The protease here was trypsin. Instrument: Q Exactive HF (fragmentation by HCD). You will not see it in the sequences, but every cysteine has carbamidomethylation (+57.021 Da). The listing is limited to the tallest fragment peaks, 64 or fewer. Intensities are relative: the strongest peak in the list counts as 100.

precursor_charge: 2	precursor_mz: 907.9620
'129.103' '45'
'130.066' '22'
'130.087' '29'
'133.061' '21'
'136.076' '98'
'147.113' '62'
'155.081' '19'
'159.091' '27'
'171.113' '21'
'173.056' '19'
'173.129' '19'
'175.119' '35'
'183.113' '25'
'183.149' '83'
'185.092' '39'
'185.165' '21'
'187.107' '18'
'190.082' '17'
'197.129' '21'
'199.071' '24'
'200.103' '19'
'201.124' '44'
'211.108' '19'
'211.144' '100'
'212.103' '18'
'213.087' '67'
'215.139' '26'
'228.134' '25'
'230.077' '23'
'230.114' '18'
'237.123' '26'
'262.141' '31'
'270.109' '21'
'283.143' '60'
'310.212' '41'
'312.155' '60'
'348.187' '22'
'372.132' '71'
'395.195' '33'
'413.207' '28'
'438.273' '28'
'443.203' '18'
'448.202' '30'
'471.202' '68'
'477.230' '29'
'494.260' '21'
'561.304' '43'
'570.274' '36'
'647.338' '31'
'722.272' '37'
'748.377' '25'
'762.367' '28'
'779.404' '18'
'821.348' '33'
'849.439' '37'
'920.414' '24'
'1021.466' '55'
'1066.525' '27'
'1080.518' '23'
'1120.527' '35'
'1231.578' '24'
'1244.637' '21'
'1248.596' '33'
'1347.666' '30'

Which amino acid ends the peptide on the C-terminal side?
K, that is, lysine.

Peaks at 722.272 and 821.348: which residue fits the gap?
The gap is 99.076, which matches valine (V), residue mass 99.068.

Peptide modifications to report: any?
None to report.

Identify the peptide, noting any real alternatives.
{"WAPLVQVTVVNCADDK": "99%"}

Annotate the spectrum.
  147.113 y1 +K
  262.141 y2 +D
  448.202 y4 +AD
  722.272 y6 +NC
  821.348 y7 +V
  920.414 y8 +V
  1021.466 y9 +T
  1120.527 y10 +V
  1248.596 y11 +Q
  1347.666 y12 +V
  779.404 y14²⁺ +PL
  129.103 y1-H2O
  130.087 y1-NH3
  1231.578 y11-NH3
  310.212 int PLV
  438.273 int PLVQ
  159.091 Imm-W

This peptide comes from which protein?
Sulfhydryl oxidase (CELE_F47B7.2, H2KZY5, Caenorhabditis elegans), residues 98 to 113.

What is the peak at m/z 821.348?
For m/z 821.348, the assignment is y7: the last 7 residues (VNCADDK), charge 1+.